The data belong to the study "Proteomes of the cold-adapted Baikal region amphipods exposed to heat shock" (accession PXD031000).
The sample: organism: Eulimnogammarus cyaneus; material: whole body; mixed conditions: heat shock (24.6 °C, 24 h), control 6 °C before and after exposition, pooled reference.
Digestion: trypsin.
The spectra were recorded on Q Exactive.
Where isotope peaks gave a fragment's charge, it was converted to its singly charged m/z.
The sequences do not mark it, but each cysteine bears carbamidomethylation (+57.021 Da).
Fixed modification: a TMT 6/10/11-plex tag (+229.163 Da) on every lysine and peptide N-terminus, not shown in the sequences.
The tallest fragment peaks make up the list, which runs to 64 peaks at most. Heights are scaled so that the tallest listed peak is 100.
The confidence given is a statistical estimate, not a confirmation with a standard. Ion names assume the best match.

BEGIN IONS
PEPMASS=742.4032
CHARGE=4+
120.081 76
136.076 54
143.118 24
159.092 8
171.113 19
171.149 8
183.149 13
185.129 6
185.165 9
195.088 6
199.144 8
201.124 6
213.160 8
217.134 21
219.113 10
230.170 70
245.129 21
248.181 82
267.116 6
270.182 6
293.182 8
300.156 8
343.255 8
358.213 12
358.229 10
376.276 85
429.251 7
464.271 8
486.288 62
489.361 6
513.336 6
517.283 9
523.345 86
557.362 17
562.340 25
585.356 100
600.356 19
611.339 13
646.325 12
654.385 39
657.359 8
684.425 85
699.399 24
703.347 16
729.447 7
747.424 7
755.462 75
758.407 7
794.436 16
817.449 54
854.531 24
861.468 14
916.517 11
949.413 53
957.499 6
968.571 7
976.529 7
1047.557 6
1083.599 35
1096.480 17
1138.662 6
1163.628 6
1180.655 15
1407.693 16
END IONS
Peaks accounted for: y1 (376.276), y2 (523.345), y3 (654.385), y4 (817.449), y5 (916.517), b2 (358.229), b3 (486.288), b4 (585.356), b5 (684.425), b6 (755.462), b7 (854.531), b8 (968.571), b9 (1083.599), b10 (1180.655), b10-NH3 (1163.628), a4 (557.362), internal VA-CO (143.118), internal VA (171.113), internal VV-CO (171.149), internal IA (185.129), internal VV (199.144), internal PF-CO (217.134), internal PF (245.129), internal VVA (270.182), internal ALD (300.156), internal PFI (358.213), internal PFIA (429.251), internal PFIALD (657.359), F immonium (120.081), Y immonium (136.076), intact tag (230.170)
Ranking:
1. GAQVVAVNDPFIALDYM(+15.99)VYMFK picked at isotope +1 85%
Matched intensity: 70% | Cleavages seen: 14 of 21 | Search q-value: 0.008